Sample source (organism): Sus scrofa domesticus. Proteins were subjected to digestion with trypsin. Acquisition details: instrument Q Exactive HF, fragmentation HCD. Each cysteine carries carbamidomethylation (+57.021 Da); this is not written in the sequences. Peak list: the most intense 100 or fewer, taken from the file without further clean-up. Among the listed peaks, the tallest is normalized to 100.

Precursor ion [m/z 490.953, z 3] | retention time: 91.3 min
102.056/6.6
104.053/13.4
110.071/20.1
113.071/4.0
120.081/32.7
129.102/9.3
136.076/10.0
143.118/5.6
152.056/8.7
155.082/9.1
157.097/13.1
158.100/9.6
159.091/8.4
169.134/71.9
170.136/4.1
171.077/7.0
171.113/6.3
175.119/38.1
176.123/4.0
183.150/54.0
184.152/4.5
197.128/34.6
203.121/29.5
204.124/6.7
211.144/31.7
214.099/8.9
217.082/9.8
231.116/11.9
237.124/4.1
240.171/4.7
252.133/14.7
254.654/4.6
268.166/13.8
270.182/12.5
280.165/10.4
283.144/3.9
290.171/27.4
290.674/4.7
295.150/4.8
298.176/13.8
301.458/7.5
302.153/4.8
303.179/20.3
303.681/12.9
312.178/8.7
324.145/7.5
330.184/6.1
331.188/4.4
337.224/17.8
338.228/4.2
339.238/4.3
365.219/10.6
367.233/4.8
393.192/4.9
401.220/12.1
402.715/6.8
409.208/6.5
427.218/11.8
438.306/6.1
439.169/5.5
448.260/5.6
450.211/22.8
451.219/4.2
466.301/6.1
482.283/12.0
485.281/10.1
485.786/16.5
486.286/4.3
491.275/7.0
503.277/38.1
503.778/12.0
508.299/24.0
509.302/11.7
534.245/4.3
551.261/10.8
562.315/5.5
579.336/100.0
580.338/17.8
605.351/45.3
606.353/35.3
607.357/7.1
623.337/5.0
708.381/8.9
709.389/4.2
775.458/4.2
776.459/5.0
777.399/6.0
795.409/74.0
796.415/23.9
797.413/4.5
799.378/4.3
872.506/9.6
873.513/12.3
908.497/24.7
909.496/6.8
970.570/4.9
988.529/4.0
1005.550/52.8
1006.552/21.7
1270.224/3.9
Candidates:
1. VGLPVPLSEPGIHR	0.99
Modified residues: none
Elemental formula: C67H111N19O18
Monoisotopic mass: 1469.8354 Da
Share of listed intensity explained: 45%
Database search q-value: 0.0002
Measured neutral mass: 1469.837 Da
Annotated peaks:
| m/z | ion |
|---|---|
| 102.06 | E immonium |
| 110.07 | H immonium |
| 129.10 | a2 |
| 157.10 | b2 |
| 175.12 | y1 |
| 176.12 | y1 M+1 |
| 268.17 | int(GLP) |
| 270.18 | b3 |
| 280.17 | int(PLS-H2O) |
| 290.17 | y5++ |
| 290.67 | y5++ M+1 |
| 295.15 | y2-NH3 |
| 298.18 | int(PLS) |
| 312.18 | y2 |
| 339.24 | a4 |
| 367.23 | b4 |
| 427.22 | int(PLSE) |
| 438.31 | a5 |
| 466.30 | b5 |
| 482.28 | y4 |
| 485.28 | prec-NH3+++ |
| 503.28 | y9++ |
| 503.78 | y9++ M+1 |
| 579.34 | y5 |
| 580.34 | y5 M+1 |
| 623.34 | int(PVPLSE) |
| 708.38 | y6 |
| 709.39 | y6 M+1 |
| 777.40 | y7-H2O |
| 795.41 | y7 |
| 796.42 | y7 M+1 |
| 797.41 | y7 M+2 |
| 908.50 | y8 |
| 909.50 | y8 M+1 |
| 988.53 | y9-NH3 |
| 1005.55 | y9 |
| 1006.55 | y9 M+1 |